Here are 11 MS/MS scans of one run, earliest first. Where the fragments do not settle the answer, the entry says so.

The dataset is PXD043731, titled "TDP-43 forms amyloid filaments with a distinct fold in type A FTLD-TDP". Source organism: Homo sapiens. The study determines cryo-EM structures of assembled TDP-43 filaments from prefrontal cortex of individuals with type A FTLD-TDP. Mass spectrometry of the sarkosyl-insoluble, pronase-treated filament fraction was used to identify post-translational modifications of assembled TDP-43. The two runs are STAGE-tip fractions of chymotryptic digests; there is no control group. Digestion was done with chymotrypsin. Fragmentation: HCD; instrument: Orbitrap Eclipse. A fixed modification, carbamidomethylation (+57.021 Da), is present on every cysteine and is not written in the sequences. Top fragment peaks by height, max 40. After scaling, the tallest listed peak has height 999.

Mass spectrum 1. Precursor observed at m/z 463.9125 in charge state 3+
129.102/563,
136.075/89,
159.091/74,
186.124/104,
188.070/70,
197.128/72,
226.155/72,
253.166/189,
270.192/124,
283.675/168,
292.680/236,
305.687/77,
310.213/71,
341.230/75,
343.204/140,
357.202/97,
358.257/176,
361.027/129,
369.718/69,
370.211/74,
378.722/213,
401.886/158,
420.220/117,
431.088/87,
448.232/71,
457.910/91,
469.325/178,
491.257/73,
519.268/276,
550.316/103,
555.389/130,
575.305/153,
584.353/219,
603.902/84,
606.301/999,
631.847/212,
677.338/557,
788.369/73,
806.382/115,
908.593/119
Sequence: LRAKDEASARSW
Confidence: very strong, 99%
Molecular formula: C59H96N20O19
Order not fixed by the main ion series: L1-R2, R10-W12
Marked peaks:
  448.232 y_3
  519.268 y_4
  606.301 y_5
  677.338 y_6
  806.382 y_7
  270.192 b_2
  341.230 b_3
  469.325 b_4
  584.353 b_5
  292.680 b_5(2+)
  357.202 b_6(2+)
  788.369 y_7-H2O
  253.166 b_2-NH3
  283.675 b_5-H2O(2+)
  457.910 prec-H2O(3+)
  159.091 imm W

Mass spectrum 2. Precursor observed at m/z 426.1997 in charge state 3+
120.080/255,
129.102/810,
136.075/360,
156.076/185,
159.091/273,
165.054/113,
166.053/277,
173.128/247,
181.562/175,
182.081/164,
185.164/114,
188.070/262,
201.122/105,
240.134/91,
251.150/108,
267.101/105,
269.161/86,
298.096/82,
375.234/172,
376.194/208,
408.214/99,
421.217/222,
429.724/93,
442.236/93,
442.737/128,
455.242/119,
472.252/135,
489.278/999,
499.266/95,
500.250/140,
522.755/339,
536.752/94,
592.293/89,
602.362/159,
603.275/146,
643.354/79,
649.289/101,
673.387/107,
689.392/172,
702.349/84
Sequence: ADRVGEGRACW
Confidence: strong, 90%
Molecular formula: C52H81N19O17S
Order not fixed by the main ion series: D2-V4, G7-R8, A9-C10
Marked peaks:
  649.289 y_5
  603.275 y_10(2+)
  442.236 b_4
  499.266 b_5
  421.217 b_8(2+)
  536.752 b_10(2+)
  159.091 imm W

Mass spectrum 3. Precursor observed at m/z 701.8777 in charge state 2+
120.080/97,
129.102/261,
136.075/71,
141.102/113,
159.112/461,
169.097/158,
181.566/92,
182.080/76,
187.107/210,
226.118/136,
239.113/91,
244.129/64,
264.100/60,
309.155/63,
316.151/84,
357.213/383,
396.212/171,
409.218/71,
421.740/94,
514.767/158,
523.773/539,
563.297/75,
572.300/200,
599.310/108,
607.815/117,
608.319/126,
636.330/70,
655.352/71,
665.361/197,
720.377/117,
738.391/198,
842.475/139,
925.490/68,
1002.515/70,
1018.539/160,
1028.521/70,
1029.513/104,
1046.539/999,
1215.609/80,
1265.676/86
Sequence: HTIRETPPNPAGL
Confidence: very strong, 99%
Molecular formula: C61H99N19O19
Order not fixed by the main ion series: I3-T6, P7-N9
Marked peaks:
  357.213 y_4
  665.361 y_7
  1265.676 y_12
  239.113 b_2
  738.391 b_6
  1046.539 b_9
  523.773 b_9(2+)
  572.300 b_10(2+)
  607.815 b_11(2+)
  636.330 b_12(2+)
  720.377 b_6-H2O
  409.218 b_7-H2O(2+)
  1028.521 b_9-H2O
  1029.513 b_9-NH3
  514.767 b_9-H2O(2+)
  563.297 b_10-H2O(2+)
  599.310 b_11-NH3(2+)
  1018.539 a_9
  141.102 int PA-CO
  169.097 int PA
  226.118 int PAG
  309.155 int PPN
  608.319 b_11(2+) M+1

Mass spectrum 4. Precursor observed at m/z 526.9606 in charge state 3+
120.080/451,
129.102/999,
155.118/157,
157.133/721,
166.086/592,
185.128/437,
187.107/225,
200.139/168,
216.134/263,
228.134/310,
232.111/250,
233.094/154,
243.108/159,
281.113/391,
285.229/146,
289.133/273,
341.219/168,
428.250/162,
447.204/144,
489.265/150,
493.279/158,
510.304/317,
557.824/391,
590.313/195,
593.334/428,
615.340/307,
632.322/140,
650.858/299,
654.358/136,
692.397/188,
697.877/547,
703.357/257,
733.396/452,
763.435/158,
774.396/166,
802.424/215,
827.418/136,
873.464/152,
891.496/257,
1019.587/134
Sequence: LASKCKGAAVKLADF
Confidence: very strong, 99%
Molecular formula: C70H119N19O20S
Order not fixed by the main ion series: G7-A8, L12-A13
Marked peaks:
  166.086 y_1
  281.113 y_2
  593.334 y_5
  692.397 y_6
  763.435 y_7
  891.496 y_9
  1019.587 y_10
  590.313 y_11(2+)
  654.358 y_12(2+)
  697.877 y_13(2+)
  733.396 y_14(2+)
  489.265 y_14(3+)
  185.128 b_2
  557.824 b_11(2+)
  157.133 a_2
  216.134 int SK
  289.133 int KC
  428.250 int KLAD
  447.204 int ASKC
  120.080 imm F

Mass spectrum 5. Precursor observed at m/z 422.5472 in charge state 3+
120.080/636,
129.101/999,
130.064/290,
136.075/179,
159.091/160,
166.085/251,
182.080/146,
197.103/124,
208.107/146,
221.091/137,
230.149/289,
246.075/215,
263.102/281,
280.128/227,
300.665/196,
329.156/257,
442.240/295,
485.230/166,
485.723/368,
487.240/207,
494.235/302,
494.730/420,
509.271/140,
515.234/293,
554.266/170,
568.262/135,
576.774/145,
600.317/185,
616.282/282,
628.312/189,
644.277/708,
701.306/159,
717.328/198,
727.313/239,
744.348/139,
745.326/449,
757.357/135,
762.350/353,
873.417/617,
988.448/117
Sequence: IGRDWETKNF
Confidence: very strong, 99%
Molecular formula: C57H84N16O17
Order not fixed by the main ion series: G2-D4, T7-K8
Marked peaks:
  166.085 y_1
  280.128 y_2
  509.271 y_4
  576.774 y_9(2+)
  442.240 b_4
  628.312 b_5
  757.357 b_6
  263.102 y_2-NH3
  568.262 y_9-NH3(2+)
  329.156 int GRD
  515.234 int GRDW
  120.080 imm F
  159.091 imm W

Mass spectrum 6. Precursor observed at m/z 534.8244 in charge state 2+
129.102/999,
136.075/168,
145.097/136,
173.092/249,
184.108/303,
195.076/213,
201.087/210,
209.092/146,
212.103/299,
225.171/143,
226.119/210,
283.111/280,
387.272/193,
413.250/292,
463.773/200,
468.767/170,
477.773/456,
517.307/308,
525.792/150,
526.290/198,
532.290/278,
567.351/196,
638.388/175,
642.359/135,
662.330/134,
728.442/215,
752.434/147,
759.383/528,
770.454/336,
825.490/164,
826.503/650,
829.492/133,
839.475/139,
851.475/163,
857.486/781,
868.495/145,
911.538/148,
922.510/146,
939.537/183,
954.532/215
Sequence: KNPEVKLAGL
Confidence: weak, 60%
Marked peaks:
  826.503 y_8
  226.119 b_2-NH3

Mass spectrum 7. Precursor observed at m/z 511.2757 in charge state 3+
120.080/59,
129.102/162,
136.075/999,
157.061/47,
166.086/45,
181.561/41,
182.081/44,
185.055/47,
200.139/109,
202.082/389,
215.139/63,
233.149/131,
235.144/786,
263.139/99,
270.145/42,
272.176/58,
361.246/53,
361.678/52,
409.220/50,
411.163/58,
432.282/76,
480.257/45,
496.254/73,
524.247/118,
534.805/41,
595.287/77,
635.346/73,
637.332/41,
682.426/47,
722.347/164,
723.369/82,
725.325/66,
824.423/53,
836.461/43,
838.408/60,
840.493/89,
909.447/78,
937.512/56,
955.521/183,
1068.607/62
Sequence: YVSNIDGTHIAKTL
Confidence: very strong, 99%
Molecular formula: C68H110N18O22
Order not fixed by the main ion series: Y1-V2, S3-N4, G7-T8, H9-I10, T13-L14
Marked peaks:
  233.149 y_2
  361.246 y_3
  432.282 y_4
  682.426 y_6
  840.493 y_8
  955.521 y_9
  1068.607 y_10
  534.805 y_10(2+)
  635.346 y_12(2+)
  263.139 b_2
  215.139 y_2-H2O
  937.512 y_9-H2O
  235.144 a_2
  200.139 int AK
  202.082 int SN
  409.220 int GTHI
  411.163 int DGTH
  136.075 imm Y

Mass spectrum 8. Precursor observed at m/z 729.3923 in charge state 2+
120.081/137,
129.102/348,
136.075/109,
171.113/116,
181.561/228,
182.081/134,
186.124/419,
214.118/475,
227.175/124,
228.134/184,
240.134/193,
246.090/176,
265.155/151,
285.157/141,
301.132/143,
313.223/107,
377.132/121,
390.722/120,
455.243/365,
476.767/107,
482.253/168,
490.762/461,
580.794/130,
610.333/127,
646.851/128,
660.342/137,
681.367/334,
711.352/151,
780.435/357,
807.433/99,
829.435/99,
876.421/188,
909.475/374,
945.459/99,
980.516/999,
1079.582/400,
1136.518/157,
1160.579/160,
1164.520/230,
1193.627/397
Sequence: KQQGPAAVEAVNVF
Confidence: very strong, 99%
Molecular formula: C65H104N18O20
Order not fixed by the main ion series: K1-A6
Marked peaks:
  265.155 y_2
  610.333 b_6
  681.367 b_7
  780.435 b_8
  390.722 b_8(2+)
  909.475 b_9
  455.243 b_9(2+)
  980.516 b_10
  490.762 b_10(2+)
  1079.582 b_11
  1193.627 b_12
  646.851 b_13(2+)
  240.134 b_2-NH3
  482.253 b_10-NH3(2+)
  171.113 int AV
  186.124 int VN-CO
  214.118 int VN
  285.157 int AVN
  120.081 imm F

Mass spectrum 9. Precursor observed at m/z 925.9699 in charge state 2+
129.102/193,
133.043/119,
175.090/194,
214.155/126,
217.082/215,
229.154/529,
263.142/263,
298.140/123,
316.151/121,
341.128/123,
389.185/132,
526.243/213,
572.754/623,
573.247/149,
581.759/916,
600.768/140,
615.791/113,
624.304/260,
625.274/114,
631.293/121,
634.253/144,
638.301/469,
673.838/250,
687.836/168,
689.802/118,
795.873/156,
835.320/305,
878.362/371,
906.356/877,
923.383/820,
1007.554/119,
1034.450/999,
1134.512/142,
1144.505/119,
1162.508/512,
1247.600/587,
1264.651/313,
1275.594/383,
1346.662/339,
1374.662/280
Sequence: LLVLHSQTDQEPTCPL
Confidence: strong, 90%
Molecular formula: C80H131N21O27S
Order not fixed by the main ion series: L1-D9, Q10-E11, P12-T13, P15-L16
Marked peaks:
  229.154 y_2
  389.185 y_3
  1007.554 b_9
  1264.651 b_11
  133.043 imm C(cam)

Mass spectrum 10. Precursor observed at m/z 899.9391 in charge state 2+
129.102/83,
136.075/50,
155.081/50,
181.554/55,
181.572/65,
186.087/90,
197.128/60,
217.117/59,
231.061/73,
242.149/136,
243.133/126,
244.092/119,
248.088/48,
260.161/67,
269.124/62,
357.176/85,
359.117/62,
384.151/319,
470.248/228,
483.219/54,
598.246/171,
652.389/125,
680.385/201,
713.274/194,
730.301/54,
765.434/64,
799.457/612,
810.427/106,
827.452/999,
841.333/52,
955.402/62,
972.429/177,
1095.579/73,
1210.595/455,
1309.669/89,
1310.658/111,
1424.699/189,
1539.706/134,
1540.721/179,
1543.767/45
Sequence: ANAGRPLFPGNDVDDQL
Confidence: very strong, 99%
Molecular formula: C77H119N23O27
Order not fixed by the main ion series: A1-N2, A3-R5, P6-L7, P9-N11, Q16-L17
Marked peaks:
  260.161 y_2
  972.429 y_9
  186.087 b_2
  470.248 b_5
  680.385 b_7
  827.452 b_8
  1095.579 b_11
  1210.595 b_12
  1309.669 b_13
  1424.699 b_14
  1539.706 b_15
  242.149 y_2-H2O
  243.133 y_2-NH3
  357.176 y_3-H2O
  955.402 y_9-NH3
  810.427 b_8-NH3
  652.389 a_7
  799.457 a_8
  155.081 int PG
  231.061 int DD
  244.092 int DQ
  269.124 int PGN
  359.117 int DDQ
  384.151 int PGND
  483.219 int PGNDV
  598.246 int PGNDVD
  1540.721 b_15 M+1

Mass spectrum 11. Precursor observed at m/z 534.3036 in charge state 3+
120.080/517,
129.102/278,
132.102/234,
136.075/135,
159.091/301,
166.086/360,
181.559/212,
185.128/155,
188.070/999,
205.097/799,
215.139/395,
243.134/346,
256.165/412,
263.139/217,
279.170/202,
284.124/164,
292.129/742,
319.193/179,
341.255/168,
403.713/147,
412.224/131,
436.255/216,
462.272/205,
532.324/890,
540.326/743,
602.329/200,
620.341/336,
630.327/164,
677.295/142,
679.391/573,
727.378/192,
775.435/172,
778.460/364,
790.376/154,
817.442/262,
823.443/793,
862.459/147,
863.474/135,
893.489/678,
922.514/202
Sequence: VVRGQPADVFPRLF
Confidence: very strong, 99%
Molecular formula: C75H117N21O18
Order not fixed by the main ion series: V1-Q5, P11-R12
Marked peaks:
  166.086 y_1
  279.170 y_2
  532.324 y_4
  679.391 y_5
  778.460 y_6
  893.489 y_7
  540.326 b_5
  319.193 b_6(2+)
  823.443 b_8
  412.224 b_8(2+)
  922.514 b_9
  403.713 b_8-NH3(2+)
  284.124 int PAD
  120.080 imm F